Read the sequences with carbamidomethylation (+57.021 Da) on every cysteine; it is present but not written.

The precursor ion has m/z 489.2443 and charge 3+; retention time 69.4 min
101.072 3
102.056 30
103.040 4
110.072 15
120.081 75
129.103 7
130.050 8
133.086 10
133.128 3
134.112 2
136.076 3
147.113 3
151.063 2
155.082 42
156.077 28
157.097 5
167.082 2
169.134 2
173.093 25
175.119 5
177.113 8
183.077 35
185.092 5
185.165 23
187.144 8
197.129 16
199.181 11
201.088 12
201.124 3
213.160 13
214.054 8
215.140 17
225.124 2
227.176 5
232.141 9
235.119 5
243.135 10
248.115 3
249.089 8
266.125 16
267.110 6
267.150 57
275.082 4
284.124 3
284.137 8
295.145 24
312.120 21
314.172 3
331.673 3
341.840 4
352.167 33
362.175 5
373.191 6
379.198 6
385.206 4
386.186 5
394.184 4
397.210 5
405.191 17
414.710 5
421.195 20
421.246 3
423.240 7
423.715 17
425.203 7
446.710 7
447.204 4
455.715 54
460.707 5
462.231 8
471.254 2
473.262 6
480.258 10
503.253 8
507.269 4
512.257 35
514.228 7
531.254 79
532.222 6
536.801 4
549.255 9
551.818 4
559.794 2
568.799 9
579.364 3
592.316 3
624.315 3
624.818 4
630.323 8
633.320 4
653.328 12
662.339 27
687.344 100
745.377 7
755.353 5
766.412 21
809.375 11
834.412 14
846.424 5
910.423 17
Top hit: EAELLTM(ox)LQHQH
Confidence: near certain, 99%
Mods: oxidation on M7
Elemental formula: C62H100N18O21S
Theoretical neutral mass: 1464.7031 Da
Precursor mass error: +5.4 ppm
Protein match: High affinity nerve growth factor receptor (NTRK1, P04629)
Residues: 560-571
Organism: Homo sapiens
Measured neutral mass: 1464.711 Da
Peak assignments: immonium Q = 101.072, a1 = 102.056, immonium H = 110.072, y1 = 156.077, a2 = 173.093, b2-H2O = 183.077, b2 = 201.088, y2-H2O = 266.125, y2-NH3 = 267.110, y2 = 284.137, b3-H2O = 312.120, internal AEL = 314.172, y5^2+ = 331.673, internal LTM(ox) = 362.175, y6-CH4SO^2+ = 373.191, internal QHQ = 394.184, y6^2+ = 405.191, y3 = 421.195, y7-CH4SO^2+ = 423.715, b4-H2O = 425.203, y7-H2O^2+ = 446.710, y7-NH3^2+ = 447.204, y7^2+ = 455.715, y8-CH4SO^2+ = 480.258, y8-H2O^2+ = 503.253, internal LQHQ = 507.269, y8^2+ = 512.257, y4-NH3 = 532.222, y9-CH4SO^2+ = 536.801, y4 = 549.255, y9-H2O^2+ = 559.794, y9^2+ = 568.799, y10-H2O^2+ = 624.315, y10-H2O^2+ iso1 = 624.818, y10^2+ = 633.320, y5 = 662.339, y6-CH4SO = 745.377, y6 = 809.375, y7-CH4SO = 846.424, y7 = 910.423

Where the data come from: Species of origin: Homo sapiens. Experimental condition: strain: SH-SY5Y; material: cells; genotype: tetracycline-inducible TrkA expression, induced; treatment: NGF, unstimulated control (SILAC mix); method: Q Exactive, triple SILAC labelling; extract: TrkA interactome pull-down; silac time points: 0, 5, 10 min. Fragmented using HCD.